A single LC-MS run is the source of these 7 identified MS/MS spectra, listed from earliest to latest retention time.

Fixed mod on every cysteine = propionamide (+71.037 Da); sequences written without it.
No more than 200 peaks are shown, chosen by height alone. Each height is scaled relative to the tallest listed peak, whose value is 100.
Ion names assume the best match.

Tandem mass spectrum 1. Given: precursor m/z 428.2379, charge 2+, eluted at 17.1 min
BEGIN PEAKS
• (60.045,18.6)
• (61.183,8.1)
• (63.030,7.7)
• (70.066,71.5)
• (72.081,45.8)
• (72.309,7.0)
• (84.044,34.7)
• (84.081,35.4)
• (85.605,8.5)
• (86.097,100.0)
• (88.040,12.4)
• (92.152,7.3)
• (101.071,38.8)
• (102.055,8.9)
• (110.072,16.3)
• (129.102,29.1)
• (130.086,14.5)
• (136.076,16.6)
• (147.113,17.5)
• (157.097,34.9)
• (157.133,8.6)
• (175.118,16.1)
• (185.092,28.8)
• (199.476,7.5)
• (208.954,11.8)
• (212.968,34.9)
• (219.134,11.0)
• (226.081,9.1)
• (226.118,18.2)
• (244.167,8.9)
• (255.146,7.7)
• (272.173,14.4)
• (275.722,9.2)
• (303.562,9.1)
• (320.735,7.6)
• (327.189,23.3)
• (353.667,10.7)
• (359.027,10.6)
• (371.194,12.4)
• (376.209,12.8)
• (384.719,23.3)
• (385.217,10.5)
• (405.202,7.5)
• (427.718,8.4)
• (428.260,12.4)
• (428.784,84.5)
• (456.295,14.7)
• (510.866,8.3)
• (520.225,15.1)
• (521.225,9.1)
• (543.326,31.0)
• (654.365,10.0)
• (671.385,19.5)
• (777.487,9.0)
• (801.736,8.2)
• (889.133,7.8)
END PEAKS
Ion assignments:
60.045 → a1
70.066 → imm P
84.044 → imm Q-NH3
86.097 → imm L/I
101.071 → imm Q
157.097 → a2
175.118 → y1
185.092 → b2
226.118 → internal-PQ
255.146 → y2-NH3
272.173 → y2
327.189 → y6-H2O++
376.209 → y7-NH3++
384.719 → y7++
456.295 → y4
543.326 → y5
654.365 → y6-NH3
671.385 → y6
Possible sequences:
#1 SPQSALPR - 0.99
Mods: none
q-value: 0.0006
From protein: MYB binding protein 1a (MYBBP1A, E1BKX3)
Protein positions: 1316-1323
Order taken from the database: A5-L6

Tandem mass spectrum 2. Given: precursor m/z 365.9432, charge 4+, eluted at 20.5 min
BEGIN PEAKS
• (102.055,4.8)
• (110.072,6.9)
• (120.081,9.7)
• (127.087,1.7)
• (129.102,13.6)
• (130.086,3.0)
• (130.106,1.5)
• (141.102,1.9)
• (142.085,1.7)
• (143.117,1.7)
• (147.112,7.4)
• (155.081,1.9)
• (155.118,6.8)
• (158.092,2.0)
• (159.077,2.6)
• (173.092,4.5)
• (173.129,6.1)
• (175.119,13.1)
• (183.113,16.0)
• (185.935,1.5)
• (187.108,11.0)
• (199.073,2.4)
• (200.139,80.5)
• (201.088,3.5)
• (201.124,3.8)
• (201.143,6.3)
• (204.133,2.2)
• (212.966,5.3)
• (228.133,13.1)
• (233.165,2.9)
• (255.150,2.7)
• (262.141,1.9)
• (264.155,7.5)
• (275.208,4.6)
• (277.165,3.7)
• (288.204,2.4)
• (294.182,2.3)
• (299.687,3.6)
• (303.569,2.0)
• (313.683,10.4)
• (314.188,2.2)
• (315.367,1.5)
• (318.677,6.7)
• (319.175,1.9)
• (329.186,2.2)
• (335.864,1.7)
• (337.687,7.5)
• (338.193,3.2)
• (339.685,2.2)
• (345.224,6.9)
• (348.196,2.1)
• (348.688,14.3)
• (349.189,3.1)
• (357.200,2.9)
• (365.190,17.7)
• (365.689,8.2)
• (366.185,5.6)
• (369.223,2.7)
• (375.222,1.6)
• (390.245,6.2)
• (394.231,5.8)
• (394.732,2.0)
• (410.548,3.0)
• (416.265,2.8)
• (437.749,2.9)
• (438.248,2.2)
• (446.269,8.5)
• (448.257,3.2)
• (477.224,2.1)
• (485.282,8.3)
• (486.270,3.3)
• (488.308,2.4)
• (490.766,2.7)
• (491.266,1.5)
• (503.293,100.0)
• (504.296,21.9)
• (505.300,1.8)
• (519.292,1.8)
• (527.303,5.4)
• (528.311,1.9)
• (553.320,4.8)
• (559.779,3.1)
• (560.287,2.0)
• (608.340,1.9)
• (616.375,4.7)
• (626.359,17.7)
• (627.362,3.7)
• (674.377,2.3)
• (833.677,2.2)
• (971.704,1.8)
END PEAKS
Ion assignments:
102.055 → imm E
110.072 → imm H
120.081 → imm F
158.092 → y1-NH3
175.119 → y1
187.108 → a2
255.150 → y4-H2O++
264.155 → y4++
337.687 → y5++
390.245 → y3
394.231 → y6++
394.732 → y6++ iso1
437.749 → y7++
438.248 → y7++ iso1
527.303 → y4
528.311 → y4 iso1
559.779 → y9++
674.377 → y5
Possible sequences:
#1 DVKDESLFHSKR - 0.99
Mods: none
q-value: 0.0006
From protein: Epithelial cell adhesion molecule (EPCAM, Q3T0L5)
Protein positions: 219-230
Order taken from the database: D1-K3, D4-E5, S10-K11

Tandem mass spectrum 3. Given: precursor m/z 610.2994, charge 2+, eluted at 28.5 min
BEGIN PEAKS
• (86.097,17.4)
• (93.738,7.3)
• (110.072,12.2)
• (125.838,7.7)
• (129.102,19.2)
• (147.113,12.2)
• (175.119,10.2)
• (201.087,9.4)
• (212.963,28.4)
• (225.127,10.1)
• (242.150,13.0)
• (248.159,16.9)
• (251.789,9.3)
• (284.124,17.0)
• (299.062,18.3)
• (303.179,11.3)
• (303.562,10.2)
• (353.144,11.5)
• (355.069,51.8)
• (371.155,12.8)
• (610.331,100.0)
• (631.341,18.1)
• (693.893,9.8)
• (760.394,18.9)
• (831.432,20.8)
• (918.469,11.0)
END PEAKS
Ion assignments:
86.097 → imm L/I
175.119 → y1
201.087 → b2
284.124 → b3-H2O
303.179 → y2
371.155 → b4-H2O
760.394 → y6
831.432 → y7
918.469 → y8
Possible sequences:
#1 (+42.01)-ASTSAESQLQR - 0.99
Mods: acetylation on the N-terminus
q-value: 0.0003
From protein: FYVE and coiled-coil domain autophagy adaptor 1 (FYCO1, A0AAA9SH98)
Protein positions: 2-12
Order taken from the database: A1-S2, E6-L9

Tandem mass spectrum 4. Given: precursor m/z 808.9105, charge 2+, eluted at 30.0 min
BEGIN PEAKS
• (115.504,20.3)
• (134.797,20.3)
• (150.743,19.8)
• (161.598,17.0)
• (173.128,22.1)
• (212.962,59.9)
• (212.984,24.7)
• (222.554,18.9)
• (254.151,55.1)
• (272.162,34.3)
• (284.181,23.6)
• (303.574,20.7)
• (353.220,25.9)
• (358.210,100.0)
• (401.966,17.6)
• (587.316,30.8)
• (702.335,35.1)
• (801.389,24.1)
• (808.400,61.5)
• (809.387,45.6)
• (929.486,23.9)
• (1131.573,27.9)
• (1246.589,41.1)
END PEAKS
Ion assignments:
254.151 → b3-H2O
272.162 → b3
353.220 → b4-H2O
358.210 → y4
587.316 → y7
702.335 → y8
929.486 → y10
1131.573 → y12
1246.589 → y13
Possible sequences:
#1 VATVDTTQVDGTAPGGK - 0.90
Mods: none
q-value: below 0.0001
From protein: Erythrocyte membrane protein band 4.1 like 1 (EPB41L1, A0A3Q1MGI4)
Protein positions: 745-761
Order taken from the database: V1-T3, Q8-V9, G11-A13, P14-K17

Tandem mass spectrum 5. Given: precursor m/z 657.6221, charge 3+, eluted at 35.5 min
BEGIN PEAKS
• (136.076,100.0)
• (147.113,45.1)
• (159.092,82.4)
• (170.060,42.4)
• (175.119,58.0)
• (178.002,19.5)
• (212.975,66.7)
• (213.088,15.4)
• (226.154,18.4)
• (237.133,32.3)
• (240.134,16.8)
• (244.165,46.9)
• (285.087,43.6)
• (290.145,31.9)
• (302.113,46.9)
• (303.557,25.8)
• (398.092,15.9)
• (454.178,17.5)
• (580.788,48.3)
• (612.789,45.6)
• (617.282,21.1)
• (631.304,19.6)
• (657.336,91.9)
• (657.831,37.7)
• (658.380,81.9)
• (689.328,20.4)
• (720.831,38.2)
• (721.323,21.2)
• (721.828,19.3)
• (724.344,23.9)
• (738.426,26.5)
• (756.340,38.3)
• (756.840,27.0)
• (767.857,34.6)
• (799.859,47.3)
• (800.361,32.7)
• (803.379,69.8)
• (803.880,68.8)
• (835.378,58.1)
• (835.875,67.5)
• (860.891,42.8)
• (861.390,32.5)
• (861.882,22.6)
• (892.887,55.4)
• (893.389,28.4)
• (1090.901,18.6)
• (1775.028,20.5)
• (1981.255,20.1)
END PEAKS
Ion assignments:
136.076 → imm Y
159.092 → imm W
175.119 → y1
302.113 → b2
580.788 → y9-CH4SO++
612.789 → y9++
720.831 → y11++
724.344 → y12-CH4SO++
756.340 → y12++
756.840 → y12++ iso1
767.857 → y13-CH4SO++
799.859 → y13++
800.361 → y13++ iso1
803.379 → y14-CH4SO++
803.880 → y14-CH4SO++ iso1
835.378 → y14++
835.875 → y14++ iso1
860.891 → y15-CH4SO++
861.390 → y15-CH4SO++ iso1
892.887 → y15++
893.389 → y15++ iso1
Possible sequences:
#1 WDASASEPEYM(+15.99)EEVRR - 0.90
Mods: oxidation on M11
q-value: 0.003
From protein: Mitofusin 2 (MFN2, A0AAF6DM48)
Protein positions: 277-292
Order taken from the database: S6-E7, P8-R15

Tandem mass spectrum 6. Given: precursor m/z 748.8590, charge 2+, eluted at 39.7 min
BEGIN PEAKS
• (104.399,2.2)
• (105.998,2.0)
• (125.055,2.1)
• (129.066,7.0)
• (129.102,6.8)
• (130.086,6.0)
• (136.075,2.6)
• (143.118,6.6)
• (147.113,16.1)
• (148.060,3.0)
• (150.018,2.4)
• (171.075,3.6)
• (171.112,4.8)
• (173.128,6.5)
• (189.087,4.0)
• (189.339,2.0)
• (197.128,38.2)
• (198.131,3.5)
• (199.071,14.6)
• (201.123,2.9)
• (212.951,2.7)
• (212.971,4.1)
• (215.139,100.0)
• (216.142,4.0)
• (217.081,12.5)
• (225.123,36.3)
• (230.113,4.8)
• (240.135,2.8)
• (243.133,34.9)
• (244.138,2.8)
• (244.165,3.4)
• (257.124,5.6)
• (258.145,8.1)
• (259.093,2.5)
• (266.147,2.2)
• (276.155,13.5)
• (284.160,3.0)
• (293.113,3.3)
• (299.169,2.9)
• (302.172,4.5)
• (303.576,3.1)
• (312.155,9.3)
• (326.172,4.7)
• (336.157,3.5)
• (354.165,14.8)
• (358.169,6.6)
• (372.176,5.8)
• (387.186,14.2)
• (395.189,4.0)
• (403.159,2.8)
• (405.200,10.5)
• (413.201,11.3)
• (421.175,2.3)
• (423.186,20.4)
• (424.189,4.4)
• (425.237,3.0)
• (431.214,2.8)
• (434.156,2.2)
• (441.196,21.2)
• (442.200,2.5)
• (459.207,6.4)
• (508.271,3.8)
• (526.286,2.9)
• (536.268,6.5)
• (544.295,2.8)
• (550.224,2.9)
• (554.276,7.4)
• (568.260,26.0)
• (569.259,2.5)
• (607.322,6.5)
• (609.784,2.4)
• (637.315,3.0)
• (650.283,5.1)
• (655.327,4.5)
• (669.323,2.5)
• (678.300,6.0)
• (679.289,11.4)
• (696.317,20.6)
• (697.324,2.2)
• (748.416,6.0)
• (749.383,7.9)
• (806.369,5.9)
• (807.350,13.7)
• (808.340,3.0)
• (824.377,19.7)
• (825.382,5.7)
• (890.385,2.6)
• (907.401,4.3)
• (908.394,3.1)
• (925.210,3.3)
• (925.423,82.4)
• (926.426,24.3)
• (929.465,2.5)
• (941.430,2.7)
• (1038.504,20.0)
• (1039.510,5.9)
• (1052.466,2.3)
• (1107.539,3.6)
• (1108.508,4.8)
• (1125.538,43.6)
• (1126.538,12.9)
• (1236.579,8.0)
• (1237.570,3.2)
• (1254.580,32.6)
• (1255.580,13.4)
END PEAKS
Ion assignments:
129.102 → y1-H2O
130.086 → y1-NH3
136.075 → imm Y
147.113 → y1
173.128 → internal-SL-CO
189.087 → internal-ES-CO
199.071 → internal-ES-H2O
201.123 → internal-SL
215.139 → a2
216.142 → a2 iso1
217.081 → internal-ES
225.123 → b2-H2O
230.113 → internal-TQ
243.133 → b2
244.138 → b2 iso1
257.124 → internal-QQ
258.145 → y2-H2O
259.093 → internal-EE
276.155 → y2
284.160 → internal-SLT-H2O
293.113 → internal-YE
302.172 → internal-SLT
354.165 → b3-H2O
358.169 → internal-TQQ
372.176 → b3
387.186 → y3-H2O
405.200 → y3
431.214 → a4
441.196 → b4-H2O
442.200 → b4-H2O iso1
459.207 → b4
554.276 → b5-H2O
568.260 → y4
569.259 → y4 iso1
655.327 → b6-H2O
679.289 → y5-NH3
696.317 → y5
697.324 → y5 iso1
806.369 → y6-H2O
807.350 → y6-NH3
824.377 → y6
825.382 → y6 iso1
925.423 → y7
926.426 → y7 iso1
1038.504 → y8
1039.510 → y8 iso1
1108.508 → y9-NH3
1125.538 → y9
1126.538 → y9 iso1
1236.579 → y10-H2O
1254.580 → y10
1255.580 → y10 iso1
Possible sequences:
#1 EIESLTQQYEEK - 0.99
Mods: none
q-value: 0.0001
From protein: Myosin-11 (MYH11, A0A3Q1LWN6)
Protein positions: 1407-1418
Order taken from the database: E1-I2

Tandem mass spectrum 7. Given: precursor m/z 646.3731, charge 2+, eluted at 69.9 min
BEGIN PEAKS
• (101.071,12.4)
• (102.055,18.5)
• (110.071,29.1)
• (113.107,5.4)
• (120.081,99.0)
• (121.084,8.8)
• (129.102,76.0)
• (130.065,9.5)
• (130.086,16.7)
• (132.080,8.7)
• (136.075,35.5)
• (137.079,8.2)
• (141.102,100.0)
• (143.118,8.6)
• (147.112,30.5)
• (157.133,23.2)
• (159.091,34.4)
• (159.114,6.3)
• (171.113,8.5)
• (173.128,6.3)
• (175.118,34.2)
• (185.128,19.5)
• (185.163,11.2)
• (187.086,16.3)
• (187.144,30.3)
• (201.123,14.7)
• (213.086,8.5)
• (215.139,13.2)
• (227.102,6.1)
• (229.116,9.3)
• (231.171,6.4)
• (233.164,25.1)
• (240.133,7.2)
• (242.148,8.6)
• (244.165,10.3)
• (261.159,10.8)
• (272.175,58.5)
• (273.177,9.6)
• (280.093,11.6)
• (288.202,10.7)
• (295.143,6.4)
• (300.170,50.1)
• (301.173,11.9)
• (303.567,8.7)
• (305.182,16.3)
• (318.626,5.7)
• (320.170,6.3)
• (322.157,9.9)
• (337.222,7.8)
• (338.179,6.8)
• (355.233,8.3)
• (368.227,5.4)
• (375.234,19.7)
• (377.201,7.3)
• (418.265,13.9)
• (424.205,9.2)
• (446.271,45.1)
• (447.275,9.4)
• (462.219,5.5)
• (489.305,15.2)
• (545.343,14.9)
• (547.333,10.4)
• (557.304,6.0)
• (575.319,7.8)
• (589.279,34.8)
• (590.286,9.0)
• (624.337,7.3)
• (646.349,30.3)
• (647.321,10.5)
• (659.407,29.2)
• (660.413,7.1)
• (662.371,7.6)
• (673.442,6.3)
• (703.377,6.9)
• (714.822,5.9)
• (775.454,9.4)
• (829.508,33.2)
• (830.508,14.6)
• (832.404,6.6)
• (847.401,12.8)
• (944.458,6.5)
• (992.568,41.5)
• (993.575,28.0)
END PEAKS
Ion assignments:
129.102 → y1-H2O
130.086 → y1-NH3
136.075 → imm Y
137.079 → imm Y iso1
147.112 → y1
159.091 → imm W
242.148 → internal-GLA
272.175 → a2
273.177 → a2 iso1
300.170 → b2
301.173 → b2 iso1
305.182 → y3
355.233 → internal-IGLA
418.265 → y4
489.305 → y5
659.407 → y7
660.413 → y7 iso1
829.508 → y9
830.508 → y9 iso1
992.568 → y10
993.575 → y10 iso1
Possible sequences:
#1 IWYGIGLAIASK - 0.99
Mods: none
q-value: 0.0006
From protein: long-chain-fatty-acid--CoA ligase (SLC27A2, A0A3Q1M4C7)
Protein positions: 242-253
Order taken from the database: I1-W2, G4-I5, G6-L7, A10-S11

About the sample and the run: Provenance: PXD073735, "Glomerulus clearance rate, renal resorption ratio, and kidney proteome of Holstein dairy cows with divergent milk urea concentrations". Material from Bos taurus was analysed. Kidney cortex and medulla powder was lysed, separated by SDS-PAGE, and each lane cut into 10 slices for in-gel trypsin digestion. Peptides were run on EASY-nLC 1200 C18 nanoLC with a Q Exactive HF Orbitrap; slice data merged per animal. Experimental condition: strain: German Holstein; material: kidney cortex and medulla; medium: total mixed ration, 15% crude protein. Enzymatic digestion was performed using trypsin. What were the spectra measured on? Q Exactive HF.